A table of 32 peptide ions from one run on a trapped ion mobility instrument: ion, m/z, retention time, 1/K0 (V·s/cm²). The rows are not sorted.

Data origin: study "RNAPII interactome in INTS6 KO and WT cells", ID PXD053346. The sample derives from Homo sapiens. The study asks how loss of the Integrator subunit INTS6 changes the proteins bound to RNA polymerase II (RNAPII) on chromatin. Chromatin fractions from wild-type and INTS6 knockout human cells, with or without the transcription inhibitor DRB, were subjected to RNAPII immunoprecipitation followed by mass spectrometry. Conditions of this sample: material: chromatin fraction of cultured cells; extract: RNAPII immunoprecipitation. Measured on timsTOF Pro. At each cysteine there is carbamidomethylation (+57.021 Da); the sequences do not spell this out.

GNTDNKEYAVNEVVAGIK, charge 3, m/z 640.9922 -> 1/K0 0.892, RT 23.7 min
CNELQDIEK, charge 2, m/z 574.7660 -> 1/K0 0.894, RT 16.2 min
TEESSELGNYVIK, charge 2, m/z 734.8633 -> 1/K0 0.959, RT 23.0 min
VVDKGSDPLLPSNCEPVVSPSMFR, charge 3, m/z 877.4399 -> 1/K0 0.959, RT 31.6 min
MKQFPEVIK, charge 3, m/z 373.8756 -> 1/K0 0.729, RT 18.2 min
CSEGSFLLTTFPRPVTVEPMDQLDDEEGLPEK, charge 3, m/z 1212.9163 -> 1/K0 1.139, RT 40.0 min
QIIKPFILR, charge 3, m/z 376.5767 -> 1/K0 0.762, RT 26.2 min
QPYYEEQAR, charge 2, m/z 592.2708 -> 1/K0 0.874, RT 11.3 min
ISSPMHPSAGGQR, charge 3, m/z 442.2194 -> 1/K0 0.734, RT 9.5 min
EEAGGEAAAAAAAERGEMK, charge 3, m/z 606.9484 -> 1/K0 0.921, RT 15.8 min
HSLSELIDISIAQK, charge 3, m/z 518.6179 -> 1/K0 0.817, RT 33.3 min
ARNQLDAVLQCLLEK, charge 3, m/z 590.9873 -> 1/K0 0.833, RT 40.8 min
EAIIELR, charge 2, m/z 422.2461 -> 1/K0 0.782, RT 22.3 min
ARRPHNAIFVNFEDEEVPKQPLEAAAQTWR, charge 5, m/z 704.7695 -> 1/K0 0.960, RT 29.3 min
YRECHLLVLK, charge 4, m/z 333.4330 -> 1/K0 0.696, RT 17.0 min
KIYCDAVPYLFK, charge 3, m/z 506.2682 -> 1/K0 0.786, RT 28.8 min
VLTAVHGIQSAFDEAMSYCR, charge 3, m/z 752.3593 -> 1/K0 0.903, RT 35.4 min
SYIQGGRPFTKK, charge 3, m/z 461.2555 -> 1/K0 0.715, RT 10.7 min
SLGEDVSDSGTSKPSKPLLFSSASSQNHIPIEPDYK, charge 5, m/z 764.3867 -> 1/K0 1.027, RT 25.7 min
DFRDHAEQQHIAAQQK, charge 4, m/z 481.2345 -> 1/K0 0.784, RT 9.3 min
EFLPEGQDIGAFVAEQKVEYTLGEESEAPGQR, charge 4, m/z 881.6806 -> 1/K0 1.062, RT 38.4 min
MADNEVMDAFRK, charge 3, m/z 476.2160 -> 1/K0 0.764, RT 22.3 min
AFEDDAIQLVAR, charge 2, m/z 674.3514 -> 1/K0 0.965, RT 30.5 min
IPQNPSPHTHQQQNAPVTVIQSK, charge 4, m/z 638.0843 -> 1/K0 0.845, RT 13.5 min
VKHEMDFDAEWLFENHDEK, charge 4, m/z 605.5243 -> 1/K0 0.874, RT 29.1 min
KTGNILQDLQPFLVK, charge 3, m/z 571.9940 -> 1/K0 0.783, RT 38.7 min
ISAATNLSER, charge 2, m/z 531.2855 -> 1/K0 0.809, RT 12.6 min
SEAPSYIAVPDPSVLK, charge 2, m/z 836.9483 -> 1/K0 1.036, RT 31.2 min
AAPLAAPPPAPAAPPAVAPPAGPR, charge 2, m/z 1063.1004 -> 1/K0 1.171, RT 27.0 min
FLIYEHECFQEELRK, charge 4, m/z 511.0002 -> 1/K0 0.774, RT 24.4 min
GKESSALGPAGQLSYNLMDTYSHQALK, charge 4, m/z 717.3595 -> 1/K0 0.946, RT 31.8 min
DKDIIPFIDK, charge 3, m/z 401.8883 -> 1/K0 0.715, RT 29.0 min